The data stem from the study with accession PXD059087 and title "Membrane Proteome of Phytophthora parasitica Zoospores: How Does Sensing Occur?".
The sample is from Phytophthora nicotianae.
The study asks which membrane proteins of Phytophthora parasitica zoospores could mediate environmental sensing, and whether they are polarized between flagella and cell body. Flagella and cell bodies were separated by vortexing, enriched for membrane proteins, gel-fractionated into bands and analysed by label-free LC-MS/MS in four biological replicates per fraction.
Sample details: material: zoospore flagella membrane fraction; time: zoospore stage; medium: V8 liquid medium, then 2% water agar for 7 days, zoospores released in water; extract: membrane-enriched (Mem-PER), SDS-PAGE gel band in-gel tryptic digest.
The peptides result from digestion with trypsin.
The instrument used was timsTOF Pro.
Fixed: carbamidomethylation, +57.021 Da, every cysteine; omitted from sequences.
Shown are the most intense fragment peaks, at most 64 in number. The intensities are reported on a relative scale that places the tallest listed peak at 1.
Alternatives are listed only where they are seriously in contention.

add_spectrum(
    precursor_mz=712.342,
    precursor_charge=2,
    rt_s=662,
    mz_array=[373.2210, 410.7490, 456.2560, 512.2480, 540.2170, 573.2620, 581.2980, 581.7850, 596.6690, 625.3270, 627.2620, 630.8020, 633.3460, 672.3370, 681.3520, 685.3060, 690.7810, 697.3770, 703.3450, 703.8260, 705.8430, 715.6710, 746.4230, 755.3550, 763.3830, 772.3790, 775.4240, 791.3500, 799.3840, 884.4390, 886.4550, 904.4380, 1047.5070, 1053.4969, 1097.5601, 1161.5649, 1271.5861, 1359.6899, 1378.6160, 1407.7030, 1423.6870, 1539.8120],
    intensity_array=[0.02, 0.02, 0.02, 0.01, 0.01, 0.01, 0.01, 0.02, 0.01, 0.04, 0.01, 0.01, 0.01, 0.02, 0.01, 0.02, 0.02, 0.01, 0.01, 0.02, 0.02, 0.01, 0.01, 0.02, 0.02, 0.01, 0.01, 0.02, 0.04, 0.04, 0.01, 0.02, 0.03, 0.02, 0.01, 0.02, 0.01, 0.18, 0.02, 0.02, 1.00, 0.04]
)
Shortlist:
#1 YVNYNHIM[+15.9949]PTR | 0.85
Monoisotopic mass: 1422.6714 Da; Matched intensity: 65%; Measured neutral mass: 1422.669 Da
Fragment matches: y3 at 373.2210; y4-CH4SO at 456.2560; y10++ at 630.8020; y5 at 633.3460; p-H2O++ at 703.3450; p-NH3++ at 703.8260; b6 at 791.3500; y7 at 884.4390; b7 at 904.4380; y8 at 1047.5070; y9-CH4SO at 1097.5601; y9 at 1161.5649; p at 1423.6870